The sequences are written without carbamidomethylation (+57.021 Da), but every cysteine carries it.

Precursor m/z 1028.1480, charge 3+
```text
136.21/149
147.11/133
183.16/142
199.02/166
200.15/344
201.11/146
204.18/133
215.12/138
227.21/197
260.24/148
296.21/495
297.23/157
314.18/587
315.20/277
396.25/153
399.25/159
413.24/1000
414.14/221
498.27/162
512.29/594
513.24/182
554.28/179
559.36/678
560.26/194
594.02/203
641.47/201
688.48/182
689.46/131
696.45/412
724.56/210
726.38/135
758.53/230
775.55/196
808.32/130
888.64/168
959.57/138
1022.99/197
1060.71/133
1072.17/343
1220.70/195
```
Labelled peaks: nothing assigned
Proposed sequence: unknown

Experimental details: The sample under study is from Homo sapiens. Conditions of this sample: material: fresh frozen brain tissue; clinical group: normal brain. Which instrument? Orbitrap Fusion Lumos. Expect fragment mass errors of up to 0.5 m/z.